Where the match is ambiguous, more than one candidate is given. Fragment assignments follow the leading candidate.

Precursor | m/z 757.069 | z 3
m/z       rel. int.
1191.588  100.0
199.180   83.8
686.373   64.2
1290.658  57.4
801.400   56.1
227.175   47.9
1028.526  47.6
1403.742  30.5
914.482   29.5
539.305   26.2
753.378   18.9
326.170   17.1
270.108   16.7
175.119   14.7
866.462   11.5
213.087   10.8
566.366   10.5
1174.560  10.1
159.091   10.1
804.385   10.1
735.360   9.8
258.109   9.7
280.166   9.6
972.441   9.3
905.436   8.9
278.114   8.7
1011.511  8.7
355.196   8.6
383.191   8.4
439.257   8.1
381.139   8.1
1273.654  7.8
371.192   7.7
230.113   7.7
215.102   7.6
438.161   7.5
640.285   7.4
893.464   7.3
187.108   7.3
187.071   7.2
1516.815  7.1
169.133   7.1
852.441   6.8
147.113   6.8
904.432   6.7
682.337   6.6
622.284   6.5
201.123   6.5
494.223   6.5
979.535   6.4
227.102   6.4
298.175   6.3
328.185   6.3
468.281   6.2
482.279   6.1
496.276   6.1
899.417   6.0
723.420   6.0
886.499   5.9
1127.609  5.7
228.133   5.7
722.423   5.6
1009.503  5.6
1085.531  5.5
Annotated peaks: 175.119: y1 +R, 482.279: y4 +GHL, 539.305: y5 +G, 686.373: y6 +F, 801.400: y7 +D, 914.482: y8 +L, 1028.526: y9 +N, 1191.588: y10 +Y, 1290.658: y11 +V, 1403.742: y12 +L, 1516.815: y13 +L, 893.464: y16²⁺ +GPD, 227.175: b2 +LL, 753.378: b8, 866.462: b9 +L, 1174.560: y10-NH3, 735.360: b8-H2O, 199.180: a2, 187.071: int. GE, 213.087: int. PD, 228.133: int. NL, 258.109: int. AGE, 270.108: int. GPD, 278.114: int. YN, 326.170: int. PDL, 371.192: int. LAGE, 383.191: int. GPDL, 439.257: int. PDLL
Plausible peptides:
- LLAGEGPDLLVYNLDFGGHLR (0.99)
Mods: none | Chemical formula: C104H161N27O30 | Intensity explained: 74% | Bonds covered: 13 of 20 | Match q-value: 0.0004 | Protein match: tRNA (34-2'-O)-methyltransferase regulator WDR6 (Wdr6, Q5XFW6) | Species: Rattus norvegicus

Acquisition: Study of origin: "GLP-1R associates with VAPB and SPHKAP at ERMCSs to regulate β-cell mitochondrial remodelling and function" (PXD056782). The sample comes from Rattus norvegicus. Peptides were generated by digestion with trypsin. The instrument was Q Exactive, and the fragmentation method was HCD.